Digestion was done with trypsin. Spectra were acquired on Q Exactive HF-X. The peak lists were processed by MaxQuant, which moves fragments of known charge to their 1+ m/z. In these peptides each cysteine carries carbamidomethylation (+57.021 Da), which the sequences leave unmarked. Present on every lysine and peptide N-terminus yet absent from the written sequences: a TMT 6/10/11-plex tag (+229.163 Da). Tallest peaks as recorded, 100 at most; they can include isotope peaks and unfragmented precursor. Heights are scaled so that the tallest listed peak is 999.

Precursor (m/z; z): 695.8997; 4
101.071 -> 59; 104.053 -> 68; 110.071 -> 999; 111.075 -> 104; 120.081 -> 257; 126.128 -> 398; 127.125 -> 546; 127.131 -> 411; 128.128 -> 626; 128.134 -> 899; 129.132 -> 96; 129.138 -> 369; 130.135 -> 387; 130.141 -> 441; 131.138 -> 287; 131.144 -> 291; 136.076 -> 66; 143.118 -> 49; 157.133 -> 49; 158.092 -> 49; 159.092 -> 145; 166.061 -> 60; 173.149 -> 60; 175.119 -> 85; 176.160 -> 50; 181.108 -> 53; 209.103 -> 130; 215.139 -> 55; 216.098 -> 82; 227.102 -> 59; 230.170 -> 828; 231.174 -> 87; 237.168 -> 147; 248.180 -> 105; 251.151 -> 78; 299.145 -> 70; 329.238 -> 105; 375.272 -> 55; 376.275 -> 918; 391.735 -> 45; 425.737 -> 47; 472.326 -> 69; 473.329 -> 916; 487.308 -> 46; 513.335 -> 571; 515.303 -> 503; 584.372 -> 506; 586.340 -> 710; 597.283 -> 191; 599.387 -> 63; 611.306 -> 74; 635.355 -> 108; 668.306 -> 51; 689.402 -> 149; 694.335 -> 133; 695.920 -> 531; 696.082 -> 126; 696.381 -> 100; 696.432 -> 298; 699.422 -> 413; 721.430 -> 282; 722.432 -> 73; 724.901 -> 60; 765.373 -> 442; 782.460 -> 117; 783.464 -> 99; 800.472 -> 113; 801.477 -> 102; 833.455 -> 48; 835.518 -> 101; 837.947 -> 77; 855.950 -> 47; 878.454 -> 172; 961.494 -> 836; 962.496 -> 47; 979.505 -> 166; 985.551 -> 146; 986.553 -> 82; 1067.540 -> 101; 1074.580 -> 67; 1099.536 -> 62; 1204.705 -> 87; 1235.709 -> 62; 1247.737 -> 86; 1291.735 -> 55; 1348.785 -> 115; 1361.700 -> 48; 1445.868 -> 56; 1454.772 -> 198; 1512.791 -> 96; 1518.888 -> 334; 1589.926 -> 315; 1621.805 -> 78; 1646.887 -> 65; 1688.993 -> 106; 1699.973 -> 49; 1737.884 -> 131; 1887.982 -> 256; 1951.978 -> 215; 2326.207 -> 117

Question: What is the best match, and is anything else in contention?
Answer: HDDPALTLVAGLTSNKPTDK
Probability: 0.99

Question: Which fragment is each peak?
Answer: 110.071 immonium H, 111.075 immonium H isotope, 126.128 reporter ion, 127.125 reporter ion, 127.131 reporter ion, 128.128 reporter ion, 128.134 reporter ion, 129.132 reporter ion, 129.138 reporter ion, 130.135 reporter ion, 130.141 reporter ion, 131.138 reporter ion, 131.144 reporter ion, 230.170 tag ion, 231.174 tag ion isotope, 299.145 b3(2+), 376.275 y1, 597.283 b3, 689.402 y4, 765.373 b5, 878.454 b6, 961.494 b7-H2O, 962.496 b7-H2O isotope, 979.505 b7, 1074.580 b8-H2O, 1247.737 y7, 1348.785 y8, 1518.888 y10, 1589.926 y11, 1688.993 y12